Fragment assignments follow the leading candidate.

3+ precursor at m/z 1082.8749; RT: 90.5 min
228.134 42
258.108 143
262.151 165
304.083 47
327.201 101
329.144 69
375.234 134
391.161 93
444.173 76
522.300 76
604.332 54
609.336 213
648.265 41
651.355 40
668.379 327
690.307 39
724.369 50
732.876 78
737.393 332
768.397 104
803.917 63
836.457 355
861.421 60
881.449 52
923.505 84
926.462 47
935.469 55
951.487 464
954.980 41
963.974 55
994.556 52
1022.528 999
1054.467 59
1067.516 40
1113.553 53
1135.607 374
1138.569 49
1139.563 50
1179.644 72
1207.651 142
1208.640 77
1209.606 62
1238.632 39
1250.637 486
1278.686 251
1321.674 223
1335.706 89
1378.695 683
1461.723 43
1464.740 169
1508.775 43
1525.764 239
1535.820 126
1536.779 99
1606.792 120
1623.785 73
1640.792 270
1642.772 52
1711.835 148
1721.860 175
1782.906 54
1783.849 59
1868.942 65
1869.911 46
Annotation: y2 +SR 262.151, y3 +L 375.234, y4 +F 522.300, y5 +S 609.336, y6 +Q 737.393, y7 +V 836.457, y8 +D 951.487, y9 +A 1022.528, y10 +I 1135.607, y11 +D 1250.637, y12 +A 1321.674, y13 +G 1378.695, y14 +F 1525.764, y15 +D 1640.792, y16 +A 1711.835, b3 +VNL 327.201, b6 +ANR 668.379, b9 +PGT 923.505, b12 +VNA 1207.651, b12²⁺ 604.332, b13 +A 1278.686, b14 +G 1335.706, b15 +E 1464.740, b15²⁺ 732.876, b16²⁺ +A 768.397, b17²⁺ +A 803.917, b18 +D 1721.860, b18²⁺ 861.421, b19 +F 1868.942, y15-NH3 1623.785, b6-NH3 651.355, b15-NH3²⁺ 724.369, b19-NH3²⁺ 926.462, b24-H2O²⁺ 1139.563, internal-NL 228.134, internal-AGE 258.108, internal-AAGE 329.144, internal-ADFG 391.161
Peptide: VNLANRPGTVNAAGEAADFGADIADVQSFLSR
Match confidence: very strong, 99%
Modified residues: none; Calculated mass: 3245.6065 Da; Explained intensity: 83%; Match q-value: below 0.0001

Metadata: Taxonomy: Maribacter sp. MAR_2009_72. Recorded for this sample: strain: MAR_2009_72 (DSM 29384); material: cells; medium: HaHa_100V with 0.3 g/L casamino acids; treatment: galactose; dose: 2 g/L; time: harvest at OD600 0.25. Enzyme used for proteolysis: trypsin. The instrument was Q Exactive HF, and the fragmentation method was HCD.